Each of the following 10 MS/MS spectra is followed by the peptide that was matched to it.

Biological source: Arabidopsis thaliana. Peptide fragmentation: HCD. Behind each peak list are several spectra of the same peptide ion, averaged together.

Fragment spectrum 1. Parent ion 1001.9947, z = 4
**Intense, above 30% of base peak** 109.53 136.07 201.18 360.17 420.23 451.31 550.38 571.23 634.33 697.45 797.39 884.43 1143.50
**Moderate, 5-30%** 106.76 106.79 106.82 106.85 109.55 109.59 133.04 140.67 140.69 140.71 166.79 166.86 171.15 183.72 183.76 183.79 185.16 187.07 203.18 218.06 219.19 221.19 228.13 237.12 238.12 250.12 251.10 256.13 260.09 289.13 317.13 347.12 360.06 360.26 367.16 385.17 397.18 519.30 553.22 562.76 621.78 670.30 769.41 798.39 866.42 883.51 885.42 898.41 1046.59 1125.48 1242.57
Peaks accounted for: C(cam) immonium 133.04; Y immonium 136.07; int(EG) 187.07; int(C(cam)G) 218.06; int(VQ) 228.13; int(PGT-H2O) 238.12; int(YS) 251.10; int(PGT) 256.13; int(SGD) 260.09; int(VC(cam)G) 317.13; int(SSGD) 347.12; int(PGTE) 385.17; b1+ 420.23; y1+ 451.31; b2+ 519.30; y2+ 550.38; int(PGTEGE) 571.23; b3+ 634.33; y3+ 697.45; b4+ 797.39; b4+ isotope 798.39; b5-H2O+ 866.42; y5+ 883.51; b5+ 884.43; b5+ isotope 885.42; y6+ 1046.59; b8-H2O+ 1125.48; b8+ 1143.50; b9+ 1242.57
Best candidate: (itraq8)-DVDYSSGDVC(cam)GVLVQYPGTEGEVLDYGEFVK(itraq8)
Probability: 90%

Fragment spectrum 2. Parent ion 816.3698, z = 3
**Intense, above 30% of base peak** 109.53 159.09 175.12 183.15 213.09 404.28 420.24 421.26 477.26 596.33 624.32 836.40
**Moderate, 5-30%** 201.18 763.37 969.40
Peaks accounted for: W immonium 159.09; y1+ 175.12; int(PD) 213.09; b1+ 420.24; y3+ 421.26; b2+ 477.26; a3+ 596.33; b3+ 624.32; b5+ 836.40
Best candidate: (itraq8)-DGFPDPIEGMDSC(cam)WDVFR
Probability: 90%

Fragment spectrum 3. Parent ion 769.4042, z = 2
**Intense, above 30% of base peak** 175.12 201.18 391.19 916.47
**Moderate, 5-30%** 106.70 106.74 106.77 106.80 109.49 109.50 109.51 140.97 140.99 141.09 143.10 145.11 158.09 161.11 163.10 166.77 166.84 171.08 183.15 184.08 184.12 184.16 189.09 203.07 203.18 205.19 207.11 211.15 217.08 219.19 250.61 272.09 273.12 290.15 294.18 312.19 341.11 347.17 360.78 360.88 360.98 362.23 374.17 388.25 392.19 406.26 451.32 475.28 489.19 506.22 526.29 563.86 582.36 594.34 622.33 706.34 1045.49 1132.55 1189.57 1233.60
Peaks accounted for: y1-NH3+ 158.09; y1+ 175.12; y2-NH3+ 273.12; y2+ 290.15; int(PIT-H2O) 294.18; int(PIT) 312.19; y3-NH3+ 374.17; y3+ 391.19; y3+ isotope 392.19; b1+ 406.26; b2-H2O+ 475.28; y4-NH3+ 489.19; y4+ 506.22; int(PITVD) 526.29; a3+ 594.34; b3+ 622.33; y6+ 706.34; y8+ 916.47; y10+ 1132.55
Best candidate: (itraq8)-TSEPITVDTDR
Probability: 99%

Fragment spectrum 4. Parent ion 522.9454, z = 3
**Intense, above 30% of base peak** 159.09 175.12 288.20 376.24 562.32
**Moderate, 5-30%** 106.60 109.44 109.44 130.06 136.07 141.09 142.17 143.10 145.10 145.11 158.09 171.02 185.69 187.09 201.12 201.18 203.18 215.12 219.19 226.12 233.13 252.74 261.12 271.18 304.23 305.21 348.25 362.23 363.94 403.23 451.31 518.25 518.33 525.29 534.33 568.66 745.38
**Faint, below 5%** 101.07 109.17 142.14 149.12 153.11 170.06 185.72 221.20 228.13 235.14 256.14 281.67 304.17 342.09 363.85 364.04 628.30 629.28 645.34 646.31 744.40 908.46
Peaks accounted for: Q immonium 101.07; Y immonium 136.07; y1-NH3+ 158.09; W immonium 159.09; y1+ 175.12; int(VQ) 228.13; int(PY-CO) 233.13; int(PY) 261.12; y2-NH3+ 271.18; y2+ 288.20; tag ion 305.21; a1+ 348.25; b1+ 376.24; y3+ 403.23; y4+ 518.25; a2+ 534.33; b2+ 562.32; y5-H2O+ 628.30; y5+ 646.31; y6+ 745.38
Best candidate: (itraq8)-AWPYVQN(deam)DLR
Probability: 98%

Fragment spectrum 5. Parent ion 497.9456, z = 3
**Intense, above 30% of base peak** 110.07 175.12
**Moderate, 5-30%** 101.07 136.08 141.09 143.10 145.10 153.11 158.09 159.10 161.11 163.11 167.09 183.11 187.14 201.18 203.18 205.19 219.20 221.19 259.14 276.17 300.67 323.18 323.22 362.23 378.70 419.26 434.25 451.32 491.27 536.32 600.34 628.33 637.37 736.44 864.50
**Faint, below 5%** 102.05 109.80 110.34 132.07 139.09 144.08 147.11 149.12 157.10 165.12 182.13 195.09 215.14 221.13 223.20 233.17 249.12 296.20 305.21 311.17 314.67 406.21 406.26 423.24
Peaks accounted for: Q immonium 101.07; E immonium 102.05; H immonium 110.07; y1-NH3+ 158.09; int(GH-CO) 167.09; y1+ 175.12; int(TL-CO) 187.14; int(GH) 195.09; int(TL) 215.14; int(FT-CO) 221.13; int(FT) 249.12; y2-NH3+ 259.14; y2+ 276.17; tag ion 305.21; b3++ 314.67; b4++ 378.70; y3-NH3+ 406.21; a1+ 406.26; y3+ 423.24; b1+ 434.25; b2+ 491.27; y4+ 536.32; a3+ 600.34; b3+ 628.33; y5+ 637.37; y6+ 736.44; y7+ 864.50
Best candidate: (itraq8)-EGHQVTLFTR
Probability: 99%

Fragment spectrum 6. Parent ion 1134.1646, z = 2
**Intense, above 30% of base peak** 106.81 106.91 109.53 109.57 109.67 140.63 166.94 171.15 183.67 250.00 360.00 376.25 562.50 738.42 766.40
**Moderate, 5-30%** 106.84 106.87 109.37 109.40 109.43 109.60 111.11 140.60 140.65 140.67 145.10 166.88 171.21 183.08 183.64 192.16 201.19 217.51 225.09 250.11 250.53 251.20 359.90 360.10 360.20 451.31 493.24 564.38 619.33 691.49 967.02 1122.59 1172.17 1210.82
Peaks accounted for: b1+ 376.25; y1+ 451.31; y2+ 564.38; b4+ 619.33; b5+ 766.40; b9+ 1122.59
Best candidate: (itraq8)-AEGGFLGADVILQQLK(itraq8)
Probability: 90%

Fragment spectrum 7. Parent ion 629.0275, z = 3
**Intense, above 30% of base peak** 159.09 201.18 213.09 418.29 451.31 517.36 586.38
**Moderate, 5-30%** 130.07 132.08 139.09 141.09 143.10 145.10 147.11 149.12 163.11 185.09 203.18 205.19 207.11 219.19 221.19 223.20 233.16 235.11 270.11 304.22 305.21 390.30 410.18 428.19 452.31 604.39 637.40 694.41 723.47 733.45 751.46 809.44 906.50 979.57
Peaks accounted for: W immonium 159.09; int(DP-CO) 185.09; int(SF-CO) 207.11; int(DP) 213.09; int(SF) 235.11; int(PDG) 270.11; tag ion 305.21; a1+ 390.30; b1+ 418.29; y1+ 451.31; y1+ isotope 452.31; b2+ 517.36; b3-H2O+ 586.38; b3+ 604.39; y2+ 637.40; y3+ 694.41; a4+ 723.47; b4-H2O+ 733.45; b4+ 751.46; y4+ 809.44; y5+ 906.50; b6+ 979.57
Best candidate: (itraq8)-IVSFLDPDGWK(itraq8)
Probability: 99%

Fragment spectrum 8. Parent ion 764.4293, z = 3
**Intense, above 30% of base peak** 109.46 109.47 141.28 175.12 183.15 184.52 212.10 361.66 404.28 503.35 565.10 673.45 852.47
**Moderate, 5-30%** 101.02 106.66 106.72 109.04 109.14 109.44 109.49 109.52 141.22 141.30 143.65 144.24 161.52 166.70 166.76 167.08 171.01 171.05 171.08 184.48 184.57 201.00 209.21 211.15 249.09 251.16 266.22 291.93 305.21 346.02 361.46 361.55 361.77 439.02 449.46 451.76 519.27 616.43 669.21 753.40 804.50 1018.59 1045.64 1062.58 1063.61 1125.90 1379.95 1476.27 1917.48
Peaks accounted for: y1+ 175.12; tag ion 305.21; b1+ 404.28; b2+ 503.35; y5+ 519.27; b3+ 616.43; b4+ 673.45; y7+ 753.40; b5+ 804.50; y8+ 852.47; b7+ 1018.59; y10+ 1062.58
Best candidate: (itraq8)-VVIGMVDPNPIVFSSGISR
Probability: 99%

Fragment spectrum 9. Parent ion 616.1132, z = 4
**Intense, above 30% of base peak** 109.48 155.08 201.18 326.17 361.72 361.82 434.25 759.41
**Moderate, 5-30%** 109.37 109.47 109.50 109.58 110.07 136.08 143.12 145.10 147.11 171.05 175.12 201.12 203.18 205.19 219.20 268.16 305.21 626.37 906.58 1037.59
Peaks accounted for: y1+ 175.12; int(PGI) 268.16; tag ion 305.21; int(PLD) 326.17; b1+ 434.25; y8++ 626.37; b4+ 759.41; y5+ 906.58; y6+ 1037.59
Best candidate: (itraq8)-EPLDIAPGITLMDALK(itraq8)R
Probability: 90%

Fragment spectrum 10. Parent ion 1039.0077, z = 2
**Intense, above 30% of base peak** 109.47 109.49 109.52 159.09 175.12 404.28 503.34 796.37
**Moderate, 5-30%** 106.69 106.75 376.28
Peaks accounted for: W immonium 159.09; y1+ 175.12; a1+ 376.28; b1+ 404.28; b2+ 503.34; y6+ 796.37
Best candidate: (itraq8)-VVAWYDNEWGYSQR
Probability: 90%